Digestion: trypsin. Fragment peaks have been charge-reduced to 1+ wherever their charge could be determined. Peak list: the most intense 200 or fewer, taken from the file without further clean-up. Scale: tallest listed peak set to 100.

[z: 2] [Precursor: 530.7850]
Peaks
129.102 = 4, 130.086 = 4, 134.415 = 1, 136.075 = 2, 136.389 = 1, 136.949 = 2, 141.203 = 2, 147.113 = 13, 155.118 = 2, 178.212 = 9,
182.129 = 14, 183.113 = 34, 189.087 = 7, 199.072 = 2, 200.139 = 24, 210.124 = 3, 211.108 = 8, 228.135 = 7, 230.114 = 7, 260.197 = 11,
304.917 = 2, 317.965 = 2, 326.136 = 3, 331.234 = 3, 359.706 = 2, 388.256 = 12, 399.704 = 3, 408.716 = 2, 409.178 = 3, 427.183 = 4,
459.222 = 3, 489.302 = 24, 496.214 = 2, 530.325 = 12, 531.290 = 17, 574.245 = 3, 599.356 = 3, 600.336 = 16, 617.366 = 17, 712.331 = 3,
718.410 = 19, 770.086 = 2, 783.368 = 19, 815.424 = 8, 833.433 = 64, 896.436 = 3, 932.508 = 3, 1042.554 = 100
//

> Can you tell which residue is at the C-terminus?
K (lysine).

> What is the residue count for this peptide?
10 residues in total.

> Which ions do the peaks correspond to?
y1+ 147.113 | y2+ 260.197 | y3+ 331.234 | y4+ 388.256 | y5+ 489.302 | y6+ 617.366 | y7+ 718.410 | y7++ 359.706 | y8+ 833.433 | y9+ 932.508 | b2+ 228.135 | y1-H2O+ 129.102 | y1-NH3+ 130.086 | y6-H2O+ 599.356 | y6-NH3+ 600.336 | y8-H2O+ 815.424 | b2-H2O+ 210.124 | b2-NH3+ 211.108 | b3-NH3+ 326.136 | b4-NH3+ 427.183 | b7-H2O+ 712.331 | b8-H2O+ 783.368 | a2+ 200.139 | int(TQ) 230.114

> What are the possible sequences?
QVDTQTGALK (confidence 99%)

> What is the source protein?
Cytosolic purine 5'-nucleotidase isoform X1 (LOC113497953, A0A7E5VZ43, Trichoplusia ni), residues 358 to 367.

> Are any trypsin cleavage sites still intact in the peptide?
No missed cleavages.

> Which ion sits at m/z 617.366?
m/z 617.366 is identified as y6+, representing the last 6 residues (QTGALK), charge 1+.

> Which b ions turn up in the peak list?
b2.